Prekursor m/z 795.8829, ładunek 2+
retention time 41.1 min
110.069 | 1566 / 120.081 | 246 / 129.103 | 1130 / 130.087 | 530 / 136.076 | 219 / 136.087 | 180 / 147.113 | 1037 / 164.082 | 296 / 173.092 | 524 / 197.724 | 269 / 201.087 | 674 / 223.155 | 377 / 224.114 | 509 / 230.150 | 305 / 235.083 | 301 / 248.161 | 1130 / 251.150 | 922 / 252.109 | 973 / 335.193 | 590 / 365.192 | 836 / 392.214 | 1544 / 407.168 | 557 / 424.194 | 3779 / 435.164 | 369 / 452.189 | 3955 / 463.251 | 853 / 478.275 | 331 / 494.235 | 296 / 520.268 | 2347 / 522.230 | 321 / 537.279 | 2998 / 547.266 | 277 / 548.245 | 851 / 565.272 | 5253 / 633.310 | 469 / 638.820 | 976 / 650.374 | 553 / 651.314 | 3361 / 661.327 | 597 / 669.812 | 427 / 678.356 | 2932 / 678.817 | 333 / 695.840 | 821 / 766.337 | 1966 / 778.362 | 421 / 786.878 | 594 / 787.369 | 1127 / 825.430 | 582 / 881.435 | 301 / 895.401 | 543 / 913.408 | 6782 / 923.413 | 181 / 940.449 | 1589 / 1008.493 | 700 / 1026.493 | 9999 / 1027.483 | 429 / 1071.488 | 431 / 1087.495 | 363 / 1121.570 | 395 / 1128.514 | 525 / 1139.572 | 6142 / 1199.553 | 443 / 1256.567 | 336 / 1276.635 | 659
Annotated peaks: 120.08 -> imm(F), 129.10 -> y(1)-H2O, 130.09 -> y(1)-NH3, 147.11 -> y(1), 173.09 -> a(2), 201.09 -> b(2), 223.16 -> int. HL-CO, 224.11 -> int. NH-CO, 230.15 -> y(2)-H2O, 248.16 -> y(2), 251.15 -> int. HL, 252.11 -> int. NH, 335.19 -> y(3), 365.19 -> int. NHL, 392.21 -> y(4), 424.19 -> a(4), 435.16 -> b(4)-NH3, 452.19 -> b(4), 463.25 -> y(5), 478.28 -> int. NHLI, 494.24 -> int. ENHL, 520.27 -> y(6), 537.28 -> a(5), 547.27 -> b(5)-H2O, 548.25 -> b(5)-NH3, 565.27 -> b(5), 638.82 -> y(12)(2+), 651.31 -> y(7), 661.33 -> b(6)-NH3, 678.36 -> b(6), 695.84 -> y(13)(2+), 766.34 -> y(8), 786.88 -> prec-H2O(2+), 787.37 -> prec-NH3(2+), 825.43 -> b(7), 895.40 -> y(9)-H2O, 913.41 -> y(9), 940.45 -> b(8), 1026.49 -> y(10), 1071.49 -> b(9), 1121.57 -> y(11)-H2O, 1128.51 -> b(10), 1139.57 -> y(11), 1199.55 -> b(11), 1256.57 -> b(12), 1276.64 -> y(12)
Top candidate: AENHLIFDMGAGSTK
Est. probability: 99%
Lower-ranked matches: none found
Molecular formula: C68H107N19O23S
Share of listed intensity explained: 90%
Backbone bonds with an ion: 13 of 14
Observed mass: 1589.751 Da

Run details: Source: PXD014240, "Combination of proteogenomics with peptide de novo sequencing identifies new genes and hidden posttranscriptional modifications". Derived from Sordaria macrospora. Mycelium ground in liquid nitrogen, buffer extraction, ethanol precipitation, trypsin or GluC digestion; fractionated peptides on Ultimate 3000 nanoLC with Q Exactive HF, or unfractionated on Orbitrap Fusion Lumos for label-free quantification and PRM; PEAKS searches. Experimental condition: strain: R19027 (wild type); genotype: wild type; genome: PRJNA391581; material: mycelium; time: 7 days; medium: BMM liquid medium; method: trypsin digestion, pH 8. Digestion was done with trypsin.